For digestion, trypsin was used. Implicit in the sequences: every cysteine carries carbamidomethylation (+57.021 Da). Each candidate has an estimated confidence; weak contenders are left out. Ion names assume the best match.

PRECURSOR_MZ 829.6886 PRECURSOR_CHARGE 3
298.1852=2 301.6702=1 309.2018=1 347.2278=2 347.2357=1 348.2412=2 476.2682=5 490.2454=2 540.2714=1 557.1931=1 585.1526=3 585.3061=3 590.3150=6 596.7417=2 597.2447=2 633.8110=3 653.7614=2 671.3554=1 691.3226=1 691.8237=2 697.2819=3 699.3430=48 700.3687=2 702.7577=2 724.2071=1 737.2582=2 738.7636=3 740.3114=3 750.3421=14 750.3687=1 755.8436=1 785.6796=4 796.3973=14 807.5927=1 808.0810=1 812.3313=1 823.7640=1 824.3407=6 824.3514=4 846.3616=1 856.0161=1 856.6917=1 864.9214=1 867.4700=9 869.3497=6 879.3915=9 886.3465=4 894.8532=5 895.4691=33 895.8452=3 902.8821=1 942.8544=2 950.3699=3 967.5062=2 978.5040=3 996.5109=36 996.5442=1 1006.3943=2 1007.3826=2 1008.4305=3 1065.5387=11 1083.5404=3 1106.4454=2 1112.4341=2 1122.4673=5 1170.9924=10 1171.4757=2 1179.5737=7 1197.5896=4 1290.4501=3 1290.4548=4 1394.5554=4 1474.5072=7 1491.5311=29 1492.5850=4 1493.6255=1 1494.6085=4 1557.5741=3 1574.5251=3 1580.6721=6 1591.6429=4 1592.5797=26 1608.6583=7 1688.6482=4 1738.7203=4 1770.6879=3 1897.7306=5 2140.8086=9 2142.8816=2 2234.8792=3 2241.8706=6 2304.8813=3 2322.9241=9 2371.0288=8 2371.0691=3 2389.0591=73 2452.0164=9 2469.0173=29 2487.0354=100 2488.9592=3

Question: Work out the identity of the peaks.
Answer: 347.23 = y3 +TVK; 476.27 = y4 +E; 590.32 = y5 +N; 750.34 = y6 +C; 879.39 = y7 +E; 1008.43 = y8 +E; 1290.45 = y10 +S(ph)D; 702.76 = y11(2+) +N; 1491.53 = y12 +S; 1592.58 = y13 +T; 894.85 = y15(2+) +PV; 585.31 = b5; 699.34 = b6 +N; 796.40 = b7 +P; 895.47 = b8 +V; 996.51 = b9 +T; 1083.54 = b10 +S; 1197.59 = b11 +N; 740.31 = b13(2+) +S(ph)D; 1608.66 = b14 +E; 869.35 = b15(2+) +E; 1897.73 = b16 +C; 1006.39 = b17(2+) +N; 2140.81 = b18 +E; 2241.87 = b19 +T; 1106.45 = y9-NH3; 596.74 = y10-H3PO4(2+); 653.76 = y11-H3PO4(2+); 1474.51 = y12-NH3; 697.28 = y12-H3PO4(2+); 737.26 = y12-H2O(2+); 1494.61 = y13-H3PO4; 1770.69 = y15-H2O; 886.35 = y15-NH3(2+); 902.88 = y16-H3PO4(2+); 978.50 = b9-H2O; 490.25 = b9-NH3(2+); 1065.54 = b10-H2O; 1179.57 = b11-H2O; 633.81 = b12-H3PO4(2+); 691.32 = b13-H3PO4(2+); 1591.64 = b14-NH3; 755.84 = b14-H3PO4(2+); 1112.43 = b19-H2O(2+); 2322.92 = b20-H2O; 867.47 = a8; 2487.04 = precursor; 597.24 = y10-H3PO4(2+) isotope; 691.82 = b13-H3PO4(2+) isotope

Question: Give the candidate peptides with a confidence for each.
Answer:
#1 RPTETNPVTSNS(ph)DEECNETVK 0.99

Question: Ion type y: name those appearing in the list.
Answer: y3, y4, y5, y6, y7, y8, y10, y11, y12, y13 and y15.